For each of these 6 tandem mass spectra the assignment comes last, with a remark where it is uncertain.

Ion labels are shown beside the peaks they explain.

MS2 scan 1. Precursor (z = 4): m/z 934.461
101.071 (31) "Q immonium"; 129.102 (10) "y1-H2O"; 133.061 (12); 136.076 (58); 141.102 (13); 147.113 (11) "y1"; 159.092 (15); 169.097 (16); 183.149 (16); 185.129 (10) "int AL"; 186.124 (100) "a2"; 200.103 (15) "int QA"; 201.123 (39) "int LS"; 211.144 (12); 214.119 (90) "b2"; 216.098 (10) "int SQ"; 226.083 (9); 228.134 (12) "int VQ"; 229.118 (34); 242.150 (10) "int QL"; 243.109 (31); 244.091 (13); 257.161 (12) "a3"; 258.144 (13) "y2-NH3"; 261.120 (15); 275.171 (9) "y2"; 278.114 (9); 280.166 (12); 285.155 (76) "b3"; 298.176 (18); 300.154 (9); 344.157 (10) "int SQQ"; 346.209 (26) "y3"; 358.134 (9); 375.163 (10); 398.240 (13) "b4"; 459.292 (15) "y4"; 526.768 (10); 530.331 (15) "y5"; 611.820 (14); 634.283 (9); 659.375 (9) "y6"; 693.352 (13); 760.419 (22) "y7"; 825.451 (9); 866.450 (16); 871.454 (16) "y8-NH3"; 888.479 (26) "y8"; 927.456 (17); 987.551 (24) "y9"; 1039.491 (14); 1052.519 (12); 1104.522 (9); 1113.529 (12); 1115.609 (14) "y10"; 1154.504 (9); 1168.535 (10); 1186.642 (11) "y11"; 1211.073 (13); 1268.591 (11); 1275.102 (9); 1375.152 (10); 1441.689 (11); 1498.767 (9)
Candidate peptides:
#1 NVALSQQLTQAANSAVQATAAQSEQAQVQTEALAQK + a calcium ion in place of two protons (+37.947 Da) (site open), 0.40

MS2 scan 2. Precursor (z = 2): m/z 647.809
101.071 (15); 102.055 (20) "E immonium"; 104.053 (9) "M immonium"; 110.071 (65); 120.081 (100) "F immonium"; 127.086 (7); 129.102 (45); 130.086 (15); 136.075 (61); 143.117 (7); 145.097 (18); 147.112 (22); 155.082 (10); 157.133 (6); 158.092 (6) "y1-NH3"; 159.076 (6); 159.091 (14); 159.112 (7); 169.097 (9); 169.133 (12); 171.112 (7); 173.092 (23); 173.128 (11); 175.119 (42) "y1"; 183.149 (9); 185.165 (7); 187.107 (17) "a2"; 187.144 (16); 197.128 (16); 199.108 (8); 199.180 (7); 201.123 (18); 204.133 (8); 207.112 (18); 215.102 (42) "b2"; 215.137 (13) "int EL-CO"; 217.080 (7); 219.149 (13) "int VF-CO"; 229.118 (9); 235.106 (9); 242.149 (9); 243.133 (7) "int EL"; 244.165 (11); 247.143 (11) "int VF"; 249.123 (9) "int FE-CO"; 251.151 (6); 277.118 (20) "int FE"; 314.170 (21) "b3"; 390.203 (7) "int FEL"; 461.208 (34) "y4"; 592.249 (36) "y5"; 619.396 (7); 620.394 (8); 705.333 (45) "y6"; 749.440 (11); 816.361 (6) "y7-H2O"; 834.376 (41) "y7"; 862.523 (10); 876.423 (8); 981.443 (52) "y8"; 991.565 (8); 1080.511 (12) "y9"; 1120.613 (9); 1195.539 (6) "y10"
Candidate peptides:
#1 VDVFELMGNDR, 0.99
Explained intensity: 50%

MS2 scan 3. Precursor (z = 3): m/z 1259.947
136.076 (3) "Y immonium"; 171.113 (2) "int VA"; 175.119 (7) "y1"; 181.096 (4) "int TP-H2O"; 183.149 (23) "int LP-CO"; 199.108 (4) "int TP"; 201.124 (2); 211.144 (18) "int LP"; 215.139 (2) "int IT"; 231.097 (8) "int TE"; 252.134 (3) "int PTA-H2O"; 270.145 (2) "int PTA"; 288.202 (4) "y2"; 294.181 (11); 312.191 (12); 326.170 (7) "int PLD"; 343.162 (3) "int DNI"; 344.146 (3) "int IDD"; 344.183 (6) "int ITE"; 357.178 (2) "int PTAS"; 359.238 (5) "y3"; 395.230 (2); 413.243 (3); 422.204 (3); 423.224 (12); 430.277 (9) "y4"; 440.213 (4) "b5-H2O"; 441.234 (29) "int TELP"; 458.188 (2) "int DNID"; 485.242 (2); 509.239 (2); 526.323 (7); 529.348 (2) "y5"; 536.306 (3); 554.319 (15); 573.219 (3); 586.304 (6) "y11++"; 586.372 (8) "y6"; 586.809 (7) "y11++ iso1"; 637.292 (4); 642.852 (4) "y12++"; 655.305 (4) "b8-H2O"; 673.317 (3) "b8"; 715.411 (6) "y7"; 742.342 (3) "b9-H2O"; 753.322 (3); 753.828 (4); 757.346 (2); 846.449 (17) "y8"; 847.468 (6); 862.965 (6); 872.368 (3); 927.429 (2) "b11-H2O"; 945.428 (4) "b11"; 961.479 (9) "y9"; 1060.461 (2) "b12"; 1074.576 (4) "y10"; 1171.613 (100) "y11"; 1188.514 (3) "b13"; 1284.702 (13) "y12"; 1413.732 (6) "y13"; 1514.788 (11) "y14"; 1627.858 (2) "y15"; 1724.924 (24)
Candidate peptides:
#1 STPTASGASNADQYDNIDDIP[Oxidation]ITELPLDMEGVAALR via the M+1 peak, 0.90
Explained intensity: 74%

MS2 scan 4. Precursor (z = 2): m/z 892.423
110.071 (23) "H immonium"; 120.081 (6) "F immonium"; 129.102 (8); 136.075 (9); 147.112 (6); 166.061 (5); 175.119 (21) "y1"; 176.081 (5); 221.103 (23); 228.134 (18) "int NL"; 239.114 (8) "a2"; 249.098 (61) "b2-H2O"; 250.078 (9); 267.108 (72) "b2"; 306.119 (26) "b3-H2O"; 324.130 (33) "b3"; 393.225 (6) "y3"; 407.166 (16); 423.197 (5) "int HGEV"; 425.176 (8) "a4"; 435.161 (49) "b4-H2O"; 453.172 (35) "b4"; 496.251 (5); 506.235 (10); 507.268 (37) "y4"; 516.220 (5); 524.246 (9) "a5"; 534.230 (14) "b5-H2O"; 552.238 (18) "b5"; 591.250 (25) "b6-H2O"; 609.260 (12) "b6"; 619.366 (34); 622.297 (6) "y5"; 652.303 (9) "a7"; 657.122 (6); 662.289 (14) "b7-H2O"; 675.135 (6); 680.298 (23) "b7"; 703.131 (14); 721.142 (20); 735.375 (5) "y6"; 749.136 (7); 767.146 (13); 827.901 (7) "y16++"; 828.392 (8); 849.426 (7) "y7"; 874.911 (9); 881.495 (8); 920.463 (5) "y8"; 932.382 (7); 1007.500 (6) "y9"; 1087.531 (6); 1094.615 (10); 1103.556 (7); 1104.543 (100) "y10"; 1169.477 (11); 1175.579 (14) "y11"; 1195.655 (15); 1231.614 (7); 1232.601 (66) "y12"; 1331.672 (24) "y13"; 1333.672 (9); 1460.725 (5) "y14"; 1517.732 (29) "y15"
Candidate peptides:
#1 EHGEVGAPSANLN[Deamidated]NAFR, 0.98
Explained intensity: 73%

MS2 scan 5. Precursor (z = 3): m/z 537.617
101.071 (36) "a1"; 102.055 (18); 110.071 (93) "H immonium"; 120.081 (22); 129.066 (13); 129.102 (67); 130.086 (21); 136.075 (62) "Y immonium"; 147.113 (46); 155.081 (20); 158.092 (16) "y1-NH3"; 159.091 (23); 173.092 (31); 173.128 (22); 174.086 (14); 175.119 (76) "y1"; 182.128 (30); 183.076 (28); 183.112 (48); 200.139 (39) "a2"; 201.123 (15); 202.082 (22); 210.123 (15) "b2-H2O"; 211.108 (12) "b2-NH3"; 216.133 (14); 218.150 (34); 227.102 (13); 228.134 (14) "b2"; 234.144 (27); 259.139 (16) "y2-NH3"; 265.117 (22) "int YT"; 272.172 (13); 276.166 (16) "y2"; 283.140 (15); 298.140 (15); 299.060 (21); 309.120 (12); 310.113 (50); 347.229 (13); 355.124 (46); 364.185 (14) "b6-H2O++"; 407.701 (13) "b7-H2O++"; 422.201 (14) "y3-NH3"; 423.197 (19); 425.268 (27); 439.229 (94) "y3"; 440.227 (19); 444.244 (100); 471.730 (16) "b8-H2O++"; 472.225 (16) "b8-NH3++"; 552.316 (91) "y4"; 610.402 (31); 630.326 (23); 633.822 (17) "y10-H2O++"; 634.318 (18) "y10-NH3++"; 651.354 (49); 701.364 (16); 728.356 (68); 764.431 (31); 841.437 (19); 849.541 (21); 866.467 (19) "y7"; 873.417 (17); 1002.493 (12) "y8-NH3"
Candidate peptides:
#1 QVVQHH[Oxidation]SQVIYTR, 0.45
#2 QVVQH[Oxidation]HSQVIYTR, 0.30
Same sequence; the site is what is uncertain.

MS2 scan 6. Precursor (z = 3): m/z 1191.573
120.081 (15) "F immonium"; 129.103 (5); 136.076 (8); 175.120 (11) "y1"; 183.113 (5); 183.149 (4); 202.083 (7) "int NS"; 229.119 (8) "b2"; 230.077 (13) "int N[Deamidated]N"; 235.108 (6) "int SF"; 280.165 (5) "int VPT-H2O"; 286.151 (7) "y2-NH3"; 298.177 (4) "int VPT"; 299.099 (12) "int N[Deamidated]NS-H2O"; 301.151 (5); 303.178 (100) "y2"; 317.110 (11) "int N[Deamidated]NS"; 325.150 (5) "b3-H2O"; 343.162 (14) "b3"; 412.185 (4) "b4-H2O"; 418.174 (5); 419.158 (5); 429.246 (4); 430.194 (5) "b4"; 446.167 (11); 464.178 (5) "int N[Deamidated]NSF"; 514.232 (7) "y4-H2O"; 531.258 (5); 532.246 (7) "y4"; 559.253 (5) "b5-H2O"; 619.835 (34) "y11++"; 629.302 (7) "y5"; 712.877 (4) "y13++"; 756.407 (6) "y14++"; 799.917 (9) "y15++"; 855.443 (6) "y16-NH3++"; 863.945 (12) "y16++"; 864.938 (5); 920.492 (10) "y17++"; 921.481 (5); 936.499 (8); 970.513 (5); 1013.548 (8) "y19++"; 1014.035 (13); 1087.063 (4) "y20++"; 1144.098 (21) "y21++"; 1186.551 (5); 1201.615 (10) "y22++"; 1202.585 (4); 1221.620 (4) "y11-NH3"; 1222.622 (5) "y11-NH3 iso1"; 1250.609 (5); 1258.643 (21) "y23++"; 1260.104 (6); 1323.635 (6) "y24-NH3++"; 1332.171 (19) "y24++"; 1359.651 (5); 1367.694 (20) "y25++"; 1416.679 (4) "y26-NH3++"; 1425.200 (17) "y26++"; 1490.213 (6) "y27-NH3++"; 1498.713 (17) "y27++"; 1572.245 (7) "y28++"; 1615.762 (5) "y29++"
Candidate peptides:
#1 LN[Deamidated]NSFFDAFNDNFSVIQSSSVPTGVVRPNDQR, 0.90
#2 LNN[Deamidated]SFFDAFNDNFSVIQSSSVPTGVVRPNDQR, 0.05
Same sequence; the site is what is uncertain.
Explained intensity: 81%

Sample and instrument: The sample was prepared from Drosophila melanogaster. Digest: trypsin. Instrument: Q Exactive (fragmentation by HCD).